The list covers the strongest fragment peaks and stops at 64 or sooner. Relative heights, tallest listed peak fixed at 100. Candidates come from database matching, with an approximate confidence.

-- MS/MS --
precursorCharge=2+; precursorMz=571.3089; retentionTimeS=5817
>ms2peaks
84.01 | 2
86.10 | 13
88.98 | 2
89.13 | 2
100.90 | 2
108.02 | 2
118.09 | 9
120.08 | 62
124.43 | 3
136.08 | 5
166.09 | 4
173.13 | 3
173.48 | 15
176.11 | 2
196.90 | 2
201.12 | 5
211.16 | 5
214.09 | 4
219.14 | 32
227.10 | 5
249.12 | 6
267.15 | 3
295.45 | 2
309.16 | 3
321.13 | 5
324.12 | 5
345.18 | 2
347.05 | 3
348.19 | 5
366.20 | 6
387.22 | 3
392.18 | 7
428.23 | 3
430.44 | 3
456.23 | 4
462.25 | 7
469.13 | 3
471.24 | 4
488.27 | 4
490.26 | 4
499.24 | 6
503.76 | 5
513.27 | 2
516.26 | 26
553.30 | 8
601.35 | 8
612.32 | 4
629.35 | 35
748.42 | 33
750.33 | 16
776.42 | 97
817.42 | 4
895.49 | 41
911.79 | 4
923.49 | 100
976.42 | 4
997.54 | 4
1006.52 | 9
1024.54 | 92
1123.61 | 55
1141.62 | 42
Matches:
1) RVMELFFTV [very high]
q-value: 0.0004 | Source protein: Exportin-4 (XPO4, Q9C0E2)
Peak annotations:
immonium L/I	86.10
y1	118.09
immonium F	120.08
y2-H2O	201.12
y2	219.14
int(FT)	249.12
y3-H2O	348.19
y3	366.20
b3	387.22
b7^2+	462.25
a4	488.27
b4-NH3	499.24
b8-H2O^2+	503.76
y4	513.27
b4	516.26
a5	601.35
b5-NH3	612.32
b5	629.35
a6	748.42
b6	776.42
a7	895.49
b7	923.49
b8-H2O	1006.52
b8	1024.54
precursor	1141.62

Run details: The sample material stems from Homo sapiens. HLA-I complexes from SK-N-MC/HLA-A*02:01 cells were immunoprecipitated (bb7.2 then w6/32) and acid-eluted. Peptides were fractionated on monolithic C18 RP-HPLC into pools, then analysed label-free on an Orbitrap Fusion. Sample conditions: run type: fraction series; strain: SK-N-MC expressing HLA-A*02:01; material: cells; health: Ewing sarcoma; treatment: untreated; extract: HLA class I peptides (bb7.2 immunoprecipitation); fraction: 5. Note that the peptides were measured with no protease digestion. Spectra from Orbitrap Fusion.